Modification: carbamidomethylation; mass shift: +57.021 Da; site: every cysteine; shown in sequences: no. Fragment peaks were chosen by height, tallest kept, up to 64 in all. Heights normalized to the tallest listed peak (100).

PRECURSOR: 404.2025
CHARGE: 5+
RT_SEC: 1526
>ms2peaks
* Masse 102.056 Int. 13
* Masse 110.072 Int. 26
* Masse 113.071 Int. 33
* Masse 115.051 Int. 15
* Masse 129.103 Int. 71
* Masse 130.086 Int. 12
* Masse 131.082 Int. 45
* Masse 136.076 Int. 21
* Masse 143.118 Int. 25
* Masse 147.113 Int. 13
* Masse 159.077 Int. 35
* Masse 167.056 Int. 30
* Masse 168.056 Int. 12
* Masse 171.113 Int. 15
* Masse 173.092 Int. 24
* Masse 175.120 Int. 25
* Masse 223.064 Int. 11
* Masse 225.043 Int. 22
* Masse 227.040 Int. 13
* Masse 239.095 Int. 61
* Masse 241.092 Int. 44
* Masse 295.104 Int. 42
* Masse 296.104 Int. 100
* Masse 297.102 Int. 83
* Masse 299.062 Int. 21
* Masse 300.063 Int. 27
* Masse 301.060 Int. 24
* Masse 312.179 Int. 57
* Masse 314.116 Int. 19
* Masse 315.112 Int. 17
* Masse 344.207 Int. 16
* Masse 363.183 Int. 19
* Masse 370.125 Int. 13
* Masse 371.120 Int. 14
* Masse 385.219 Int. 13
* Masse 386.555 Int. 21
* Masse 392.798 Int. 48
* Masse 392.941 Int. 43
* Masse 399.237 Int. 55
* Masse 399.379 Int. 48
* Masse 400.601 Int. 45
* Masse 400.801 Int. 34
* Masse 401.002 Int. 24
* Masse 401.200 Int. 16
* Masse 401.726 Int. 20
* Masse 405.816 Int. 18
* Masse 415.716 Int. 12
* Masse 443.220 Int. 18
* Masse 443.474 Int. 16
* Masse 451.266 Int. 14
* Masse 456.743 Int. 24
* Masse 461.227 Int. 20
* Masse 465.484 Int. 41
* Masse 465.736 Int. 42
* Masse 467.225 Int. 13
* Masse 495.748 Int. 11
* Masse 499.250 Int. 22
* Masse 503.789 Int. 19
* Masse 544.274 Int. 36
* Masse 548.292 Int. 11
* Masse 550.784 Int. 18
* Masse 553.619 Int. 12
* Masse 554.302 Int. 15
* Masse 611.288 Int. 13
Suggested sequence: GTAEKLENSPGHGKSPDHR - probable, 90%
Modified residues: none | Elemental formula: C83H133N29O30 | Calculated monoisotopic mass: 2015.9773 Da | Error: -0.6 ppm | Backbone bonds with an ion: 8 of 18 | Source protein: Angiomotin-like protein 1 (AMOTL1, Q8IY63) | Residues: 916-934 | Species: Homo sapiens
Explained peaks: 102.056 -> E immonium, 110.072 -> H immonium, 131.082 -> a2, 159.077 -> b2, 175.120 -> y1, 312.179 -> y2, 363.183 -> y10(3+), 392.798 -> y18(5+), 400.601 -> precursor-H2O(5+), 400.801 -> precursor-NH3(5+), 401.002 -> precursor-NH3(5+) 13C, 401.200 -> precursor-NH3(5+) 13C2, 465.736 -> b9(2+), 495.748 -> y9(2+), 544.274 -> y10(2+), 553.619 -> y15(3+), 611.288 -> y5

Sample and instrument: The sample originates from Homo sapiens. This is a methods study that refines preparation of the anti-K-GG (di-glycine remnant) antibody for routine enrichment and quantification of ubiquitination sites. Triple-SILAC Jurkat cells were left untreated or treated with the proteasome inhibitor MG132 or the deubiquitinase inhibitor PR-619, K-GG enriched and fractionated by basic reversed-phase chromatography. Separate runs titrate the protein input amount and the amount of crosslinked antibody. Recorded for this sample: extract: K-GG peptide immunoprecipitation. Proteolytic enzyme: trypsin. These are HCD spectra.